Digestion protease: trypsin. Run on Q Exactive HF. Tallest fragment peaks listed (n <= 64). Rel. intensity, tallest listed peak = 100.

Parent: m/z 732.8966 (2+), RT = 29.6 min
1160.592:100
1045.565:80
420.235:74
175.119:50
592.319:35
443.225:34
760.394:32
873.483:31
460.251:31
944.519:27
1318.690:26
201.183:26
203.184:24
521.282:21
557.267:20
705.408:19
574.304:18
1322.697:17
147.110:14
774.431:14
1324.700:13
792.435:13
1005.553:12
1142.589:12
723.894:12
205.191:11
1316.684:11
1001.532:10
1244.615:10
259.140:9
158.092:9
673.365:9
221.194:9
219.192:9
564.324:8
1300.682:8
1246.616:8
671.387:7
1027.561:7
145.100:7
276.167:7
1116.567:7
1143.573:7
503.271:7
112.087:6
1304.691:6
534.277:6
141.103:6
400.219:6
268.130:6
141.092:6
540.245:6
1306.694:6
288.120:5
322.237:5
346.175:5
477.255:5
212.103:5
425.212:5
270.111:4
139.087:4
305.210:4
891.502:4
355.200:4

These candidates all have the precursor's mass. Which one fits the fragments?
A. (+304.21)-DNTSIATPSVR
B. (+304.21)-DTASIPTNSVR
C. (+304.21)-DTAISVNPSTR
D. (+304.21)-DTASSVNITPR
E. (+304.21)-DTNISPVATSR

Final answer: C, (+304.21)-DTAISVNPSTR. b and y ions that find a matching peak: 4 for A, 9 for B, 16 for C, 7 for D and 5 for E.

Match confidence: confident, 99%
Peak annotations:
- y1, 175.119
- y2, 276.167
- y4, 460.251
- y5, 574.304
- y6, 673.365
- y7, 760.394
- y8, 873.483
- y9, 944.519
- y10, 1045.565
- b1, 420.235
- b2, 521.282
- b3, 592.319
- b4, 705.408
- b5, 792.435
- b6, 891.502
- b7, 1005.553
- y1-17, 158.092
- y2-17, 259.140
- y3-17, 346.175
- y4-17, 443.225
- y5-17, 557.267
- y10-18, 1027.561
- b2-18, 503.271
- b5-18, 774.431
- a3, 564.324
- parent-18^2, 723.894
- int NP, 212.103
- immonium R-17, 112.087
- whole tag, 305.210